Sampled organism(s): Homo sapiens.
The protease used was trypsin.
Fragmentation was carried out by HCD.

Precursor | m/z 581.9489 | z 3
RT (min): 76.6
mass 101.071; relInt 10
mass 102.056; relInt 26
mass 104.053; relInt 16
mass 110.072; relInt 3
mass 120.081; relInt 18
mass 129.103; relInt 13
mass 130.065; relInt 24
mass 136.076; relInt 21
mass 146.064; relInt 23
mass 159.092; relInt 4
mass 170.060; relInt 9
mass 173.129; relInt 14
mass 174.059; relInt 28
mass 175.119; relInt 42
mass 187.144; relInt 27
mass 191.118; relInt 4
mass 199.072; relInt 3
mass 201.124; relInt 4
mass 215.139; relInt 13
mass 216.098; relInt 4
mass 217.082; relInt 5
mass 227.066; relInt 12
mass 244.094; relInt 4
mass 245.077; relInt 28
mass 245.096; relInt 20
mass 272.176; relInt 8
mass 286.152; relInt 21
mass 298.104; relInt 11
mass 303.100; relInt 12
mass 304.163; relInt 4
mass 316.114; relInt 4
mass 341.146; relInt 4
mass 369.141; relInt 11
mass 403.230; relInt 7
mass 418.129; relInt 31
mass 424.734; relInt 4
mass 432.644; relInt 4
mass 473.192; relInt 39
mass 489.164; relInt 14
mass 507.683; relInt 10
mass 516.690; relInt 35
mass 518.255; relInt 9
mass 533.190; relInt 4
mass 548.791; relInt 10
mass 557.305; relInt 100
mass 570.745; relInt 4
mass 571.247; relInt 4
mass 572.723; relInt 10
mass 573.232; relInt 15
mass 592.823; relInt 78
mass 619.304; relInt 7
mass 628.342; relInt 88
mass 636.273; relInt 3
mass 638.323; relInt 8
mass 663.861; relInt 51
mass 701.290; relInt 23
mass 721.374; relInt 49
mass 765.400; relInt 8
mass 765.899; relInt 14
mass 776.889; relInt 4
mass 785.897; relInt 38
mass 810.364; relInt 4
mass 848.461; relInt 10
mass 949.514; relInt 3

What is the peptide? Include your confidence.
1. (+42.01)-MEDAAAPGRTEGVLER [0.98]

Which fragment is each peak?
102.056 -> E immonium, 104.053 -> M immonium, 146.064 -> a1, 174.059 -> b1, 175.119 -> y1, 217.082 -> ED-CO internal, 227.066 -> ED-H2O internal, 245.077 -> ED internal, 286.152 -> y2-H2O, 298.104 -> EDA-H2O internal, 303.100 -> b2, 304.163 -> y2, 316.114 -> EDA internal, 418.129 -> b3, 489.164 -> b4, 548.791 -> y10-NH3^2, 557.305 -> y10^2, 592.823 -> y11^2, 628.342 -> y12^2, 663.861 -> y13^2, 721.374 -> y14^2, 776.889 -> y15-H2O^2, 785.897 -> y15^2

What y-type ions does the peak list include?
y1, y2, y10, y11, y12, y13, y14 and y15.